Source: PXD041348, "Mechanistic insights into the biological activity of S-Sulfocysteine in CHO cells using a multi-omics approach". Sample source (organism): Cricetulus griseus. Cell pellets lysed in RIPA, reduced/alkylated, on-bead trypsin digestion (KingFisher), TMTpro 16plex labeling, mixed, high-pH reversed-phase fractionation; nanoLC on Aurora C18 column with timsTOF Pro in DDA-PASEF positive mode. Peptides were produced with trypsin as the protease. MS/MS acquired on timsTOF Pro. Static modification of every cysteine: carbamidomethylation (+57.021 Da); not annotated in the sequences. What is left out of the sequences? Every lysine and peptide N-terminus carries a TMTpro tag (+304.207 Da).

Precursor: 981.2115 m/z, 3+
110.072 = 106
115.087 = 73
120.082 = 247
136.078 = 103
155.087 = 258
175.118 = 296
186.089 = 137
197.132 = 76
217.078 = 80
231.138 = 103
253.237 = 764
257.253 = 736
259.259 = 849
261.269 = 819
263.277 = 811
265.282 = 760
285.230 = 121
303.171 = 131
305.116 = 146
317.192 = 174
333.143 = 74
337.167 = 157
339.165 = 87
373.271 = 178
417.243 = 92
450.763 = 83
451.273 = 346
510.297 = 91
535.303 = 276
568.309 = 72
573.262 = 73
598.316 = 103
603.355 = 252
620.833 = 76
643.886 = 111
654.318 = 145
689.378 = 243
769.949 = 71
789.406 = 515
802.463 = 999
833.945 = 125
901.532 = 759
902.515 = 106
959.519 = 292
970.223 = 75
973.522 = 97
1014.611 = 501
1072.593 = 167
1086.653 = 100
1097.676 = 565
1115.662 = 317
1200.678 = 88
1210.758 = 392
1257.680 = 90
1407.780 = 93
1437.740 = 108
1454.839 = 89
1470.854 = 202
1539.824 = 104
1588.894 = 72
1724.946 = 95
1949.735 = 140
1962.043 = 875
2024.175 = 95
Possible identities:
- TEPGLVLTLGQGDVGQLGLGESVLER (confidence 99%)
Modified residues: only the fixed ones; Monoisotopic mass: 2940.6093 Da; Matched intensity: 35%; Cleavages seen: 15 of 25; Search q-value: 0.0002; Neutral mass: 2940.613 Da
What each peak is:
y1 175.12
y3 417.24
b2 535.30
y5 603.36
y12-NH3^2 620.83
b4 689.38
y7 789.41
b5 802.46
b6 901.53
y9 959.52
b7 1014.61
y10 1072.59
b8 1115.66
y11 1200.68
b9-H2O 1210.76
y12 1257.68
b12 1470.85
b15-NH3 1724.95